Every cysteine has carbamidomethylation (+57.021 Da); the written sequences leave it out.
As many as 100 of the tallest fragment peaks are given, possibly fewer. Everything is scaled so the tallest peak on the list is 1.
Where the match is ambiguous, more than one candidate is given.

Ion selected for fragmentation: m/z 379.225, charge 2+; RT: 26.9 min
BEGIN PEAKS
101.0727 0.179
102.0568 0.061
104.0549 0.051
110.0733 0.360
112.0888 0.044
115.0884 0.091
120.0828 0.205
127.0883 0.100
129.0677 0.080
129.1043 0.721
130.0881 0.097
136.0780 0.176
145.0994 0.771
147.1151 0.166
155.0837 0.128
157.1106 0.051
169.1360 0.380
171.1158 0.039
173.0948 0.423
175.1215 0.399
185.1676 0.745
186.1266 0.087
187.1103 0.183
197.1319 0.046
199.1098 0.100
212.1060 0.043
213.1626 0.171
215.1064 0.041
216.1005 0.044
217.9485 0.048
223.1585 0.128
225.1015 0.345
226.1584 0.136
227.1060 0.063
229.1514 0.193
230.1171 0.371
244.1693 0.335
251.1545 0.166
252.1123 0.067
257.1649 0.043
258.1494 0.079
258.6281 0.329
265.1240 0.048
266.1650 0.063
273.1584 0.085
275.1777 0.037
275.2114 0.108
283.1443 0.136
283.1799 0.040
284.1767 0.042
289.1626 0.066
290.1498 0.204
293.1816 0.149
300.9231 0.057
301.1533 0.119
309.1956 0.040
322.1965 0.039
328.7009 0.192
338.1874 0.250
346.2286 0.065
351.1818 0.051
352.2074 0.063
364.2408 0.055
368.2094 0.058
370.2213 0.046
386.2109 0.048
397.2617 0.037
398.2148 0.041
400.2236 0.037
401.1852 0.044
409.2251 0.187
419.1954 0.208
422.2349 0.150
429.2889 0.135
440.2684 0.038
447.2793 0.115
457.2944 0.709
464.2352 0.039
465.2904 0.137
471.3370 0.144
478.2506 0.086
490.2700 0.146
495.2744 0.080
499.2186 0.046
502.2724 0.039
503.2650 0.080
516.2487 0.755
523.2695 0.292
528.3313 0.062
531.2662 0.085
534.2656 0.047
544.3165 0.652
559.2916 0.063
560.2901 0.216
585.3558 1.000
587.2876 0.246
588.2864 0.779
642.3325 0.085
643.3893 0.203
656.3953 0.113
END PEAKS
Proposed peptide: TAGAPGKR - fairly high, 95%
Mods: none
Backbone bonds with an ion: 5 of 7
From protein: ATP-dependent Clp protease proteolytic subunit (clpP, A0A1D2LGV8)
Position in protein: 105-112
Species: Brochothrix thermosphacta
Measured neutral mass: 756.435 Da
Peptide ends: one end was not made by the enzyme
Residues whose order the peaks leave open: P5-K7
Fragment ions: 175.1215 y1, 457.2944 y4, 229.1514 y4²⁺, 528.3313 y5, 585.3558 y6, 293.1816 y6²⁺, 656.3953 y7, 328.7009 y7²⁺, 173.0948 b2, 230.1171 b3, 301.1533 b4, 157.1106 y1-H2O, 440.2684 y4-NH3, 155.0837 b2-H2O, 212.1060 b3-H2O, 283.1443 b4-H2O, 145.0994 a2, 273.1584 a4, 370.2213 precursor-H2O²⁺, 283.1799 PGK internal, 112.0888 Imm-R-NH3

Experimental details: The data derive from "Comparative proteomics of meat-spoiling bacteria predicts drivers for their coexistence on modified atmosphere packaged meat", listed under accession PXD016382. The sample: material: bacterial cells; medium: meat simulation medium; time: exponential growth phase. The protease here was trypsin. Mass spectrometer: Q Exactive HF-X. Fragmentation method: HCD.